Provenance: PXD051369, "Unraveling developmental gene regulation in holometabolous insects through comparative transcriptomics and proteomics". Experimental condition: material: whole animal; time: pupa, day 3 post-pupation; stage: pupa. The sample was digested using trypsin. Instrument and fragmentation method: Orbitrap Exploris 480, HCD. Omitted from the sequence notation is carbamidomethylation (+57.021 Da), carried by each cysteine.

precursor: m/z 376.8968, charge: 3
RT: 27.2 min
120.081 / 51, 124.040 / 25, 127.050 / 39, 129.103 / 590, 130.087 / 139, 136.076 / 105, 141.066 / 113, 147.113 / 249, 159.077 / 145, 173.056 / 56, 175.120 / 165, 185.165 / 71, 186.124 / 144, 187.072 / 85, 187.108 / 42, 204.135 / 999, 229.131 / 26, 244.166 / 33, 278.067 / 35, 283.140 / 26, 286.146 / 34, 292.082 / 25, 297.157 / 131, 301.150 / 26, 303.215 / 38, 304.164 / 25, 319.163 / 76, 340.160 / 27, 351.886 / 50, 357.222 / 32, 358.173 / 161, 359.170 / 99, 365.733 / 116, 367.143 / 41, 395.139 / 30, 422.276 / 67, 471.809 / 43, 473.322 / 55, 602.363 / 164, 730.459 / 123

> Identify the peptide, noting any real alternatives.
{"GEVIKEAVKR": "99%"}

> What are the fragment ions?
175.120 y1, 602.363 y5, 159.077 a2, 730.459 y6, 365.733 y6^2, 187.072 b2, 422.276 y7^2, 473.322 y4, 471.809 y8^2, 303.215 y2, 357.222 y6-NH3^2

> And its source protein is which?
Low molecular mass lipoprotein PBMHP-6 (P09334), residues 58 to 67 (shared; other genes: 2).